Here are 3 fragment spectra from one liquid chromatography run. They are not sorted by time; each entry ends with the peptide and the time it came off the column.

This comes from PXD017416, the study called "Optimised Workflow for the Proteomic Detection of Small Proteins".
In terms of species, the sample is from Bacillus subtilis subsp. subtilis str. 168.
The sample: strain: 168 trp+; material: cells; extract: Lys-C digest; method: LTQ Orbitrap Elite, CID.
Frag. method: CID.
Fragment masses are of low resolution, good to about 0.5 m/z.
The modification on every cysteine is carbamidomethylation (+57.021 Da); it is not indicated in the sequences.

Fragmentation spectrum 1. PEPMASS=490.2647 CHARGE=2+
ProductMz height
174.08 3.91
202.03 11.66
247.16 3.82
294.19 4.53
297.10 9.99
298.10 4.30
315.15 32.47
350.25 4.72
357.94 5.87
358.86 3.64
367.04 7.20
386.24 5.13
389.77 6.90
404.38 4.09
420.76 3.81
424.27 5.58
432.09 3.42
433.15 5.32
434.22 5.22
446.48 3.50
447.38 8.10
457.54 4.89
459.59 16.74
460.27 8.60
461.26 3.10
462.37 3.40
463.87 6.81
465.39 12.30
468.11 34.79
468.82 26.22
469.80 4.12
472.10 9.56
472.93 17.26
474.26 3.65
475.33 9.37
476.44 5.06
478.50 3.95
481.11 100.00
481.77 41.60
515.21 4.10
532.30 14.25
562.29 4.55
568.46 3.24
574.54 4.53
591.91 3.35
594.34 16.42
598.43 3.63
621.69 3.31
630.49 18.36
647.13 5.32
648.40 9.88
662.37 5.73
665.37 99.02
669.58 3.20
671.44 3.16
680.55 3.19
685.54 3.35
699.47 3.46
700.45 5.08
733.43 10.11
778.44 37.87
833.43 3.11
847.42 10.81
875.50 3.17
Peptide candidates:
1. NSIAEK[Carbamyl]FK (0.90)
Fragment matches: y2 = 294.19; y3 = 465.39; y4 = 594.34; y5 = 665.37; y6 = 778.44; y6^2 = 389.77; b2 = 202.03; b3 = 315.15; b4 = 386.24; b5 = 515.21; b7 = 833.43; y5-NH3 = 648.40; y7-H2O = 847.42; b3-H2O = 297.10; a2 = 174.08; parent-H2O^2 = 481.11
Eluted at 48.3 min

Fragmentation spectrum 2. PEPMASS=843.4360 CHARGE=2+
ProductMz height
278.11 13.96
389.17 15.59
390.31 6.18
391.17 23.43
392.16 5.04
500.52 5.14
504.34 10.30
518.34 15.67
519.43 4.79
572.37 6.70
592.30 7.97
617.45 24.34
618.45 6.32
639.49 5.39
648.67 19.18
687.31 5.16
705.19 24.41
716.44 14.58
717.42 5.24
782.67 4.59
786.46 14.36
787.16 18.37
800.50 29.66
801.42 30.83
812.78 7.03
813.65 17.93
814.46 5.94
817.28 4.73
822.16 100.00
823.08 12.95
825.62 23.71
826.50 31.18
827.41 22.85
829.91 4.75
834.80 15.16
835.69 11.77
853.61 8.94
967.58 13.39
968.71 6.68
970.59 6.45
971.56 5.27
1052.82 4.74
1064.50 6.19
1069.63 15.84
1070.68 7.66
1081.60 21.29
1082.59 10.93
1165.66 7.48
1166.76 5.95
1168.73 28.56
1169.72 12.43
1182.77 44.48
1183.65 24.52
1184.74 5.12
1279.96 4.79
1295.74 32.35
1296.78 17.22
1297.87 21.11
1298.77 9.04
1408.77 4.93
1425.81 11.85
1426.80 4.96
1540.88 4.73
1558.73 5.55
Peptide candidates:
1. [Carbamyl]-AYIITNNHVVEGANK (0.85)
2. other (0.15)
Fragment matches: y4 = 389.17; y5 = 518.34; y6 = 617.45; y7 = 716.44; y8 = 853.61; y9 = 967.58; y10 = 1081.60; y11 = 1182.77; y12 = 1295.74; y12^2 = 648.67; y13^2 = 705.19; y14^2 = 786.46; b2 = 278.11; b3 = 391.17; b4 = 504.34; b8 = 970.59; b9 = 1069.63; b10 = 1168.73; b11 = 1297.87; b13 = 1425.81; y10-NH3 = 1064.50; y11-NH3 = 1165.66; y12-H2O^2 = 639.49; parent-H2O^2 = 834.80; b3 M+1 = 392.16; y5 M+1 = 519.43; y6 M+1 = 618.45; y7 M+1 = 717.42; y9 M+1 = 968.71; b9 M+1 = 1070.68; y10 M+1 = 1082.59; y11-NH3 M+1 = 1166.76; b10 M+1 = 1169.72; y11 M+1 = 1183.65; y12 M+1 = 1296.78; b11 M+1 = 1298.77; b13 M+1 = 1426.80
Eluted at 72.5 min

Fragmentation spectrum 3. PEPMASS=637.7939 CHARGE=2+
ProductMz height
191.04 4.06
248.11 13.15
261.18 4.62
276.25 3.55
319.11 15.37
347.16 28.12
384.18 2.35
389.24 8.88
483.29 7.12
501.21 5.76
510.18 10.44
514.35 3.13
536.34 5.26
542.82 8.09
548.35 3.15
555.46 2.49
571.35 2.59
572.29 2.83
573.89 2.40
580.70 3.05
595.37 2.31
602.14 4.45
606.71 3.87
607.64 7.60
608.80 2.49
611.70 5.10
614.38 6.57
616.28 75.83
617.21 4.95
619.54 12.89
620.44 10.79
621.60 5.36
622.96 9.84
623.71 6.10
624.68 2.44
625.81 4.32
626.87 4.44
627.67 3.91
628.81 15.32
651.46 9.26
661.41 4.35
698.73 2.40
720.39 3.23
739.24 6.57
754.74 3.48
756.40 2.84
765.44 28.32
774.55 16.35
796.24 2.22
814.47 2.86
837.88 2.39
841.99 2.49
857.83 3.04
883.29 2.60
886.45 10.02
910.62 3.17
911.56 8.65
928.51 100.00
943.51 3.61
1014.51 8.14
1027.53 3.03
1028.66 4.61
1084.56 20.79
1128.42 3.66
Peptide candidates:
1. [Carbamyl]-FGVYNDFGANK (0.90)
Fragment matches: y2 = 261.18; y4 = 389.24; y5 = 536.34; y6 = 651.46; y7 = 765.44; y8 = 928.51; y9 = 1027.53; y9^2 = 514.35; y10 = 1084.56; y10^2 = 542.82; b1 = 191.04; b2 = 248.11; b3 = 347.16; b4 = 510.18; b6 = 739.24; b7 = 886.45; b8 = 943.51; b9 = 1014.51; b10 = 1128.42; a3 = 319.11; parent-H2O^2 = 628.81
Eluted at 105.8 min